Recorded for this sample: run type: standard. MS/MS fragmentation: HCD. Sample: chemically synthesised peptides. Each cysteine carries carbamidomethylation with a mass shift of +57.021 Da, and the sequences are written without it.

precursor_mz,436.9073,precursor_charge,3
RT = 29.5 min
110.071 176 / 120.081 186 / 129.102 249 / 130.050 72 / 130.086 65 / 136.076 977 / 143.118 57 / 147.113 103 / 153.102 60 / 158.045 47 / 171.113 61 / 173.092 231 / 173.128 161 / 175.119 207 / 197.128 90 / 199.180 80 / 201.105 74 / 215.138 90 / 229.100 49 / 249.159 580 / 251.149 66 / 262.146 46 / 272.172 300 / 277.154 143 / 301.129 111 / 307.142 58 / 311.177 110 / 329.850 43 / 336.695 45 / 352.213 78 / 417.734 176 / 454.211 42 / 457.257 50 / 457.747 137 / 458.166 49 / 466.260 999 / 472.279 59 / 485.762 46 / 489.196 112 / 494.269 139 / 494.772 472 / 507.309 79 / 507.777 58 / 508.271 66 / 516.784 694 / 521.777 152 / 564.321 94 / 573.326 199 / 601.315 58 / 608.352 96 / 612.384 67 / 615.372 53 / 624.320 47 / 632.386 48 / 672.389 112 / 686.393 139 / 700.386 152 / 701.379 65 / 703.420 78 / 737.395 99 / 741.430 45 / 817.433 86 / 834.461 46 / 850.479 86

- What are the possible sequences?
  YLTPMASTRIR
Est. probability: 99%
Lower-ranked matches: none in contention

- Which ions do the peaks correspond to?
  466.260 -> y8++, 136.076 -> immonium Y, 516.784 -> y9++, 249.159 -> a2+, 175.119 -> y1+, 573.326 -> y10++, 417.734 -> y7++, 277.154 -> b2+, 686.393 -> y6-NH3+, 457.747 -> y8-NH3++, 311.177 -> y8+++, 564.321 -> y10-H2O++, 215.138 -> int. LT, 197.128 -> int. LT-H2O, 817.433 -> y7-NH3+, 703.420 -> y6+, 352.213 -> y6++, 201.105 -> int. PM-CO, 508.271 -> y9-NH3++, 507.777 -> y9-H2O++, 457.257 -> y8-H2O++, 229.100 -> int. PM, 632.386 -> y5+, 834.461 -> y7+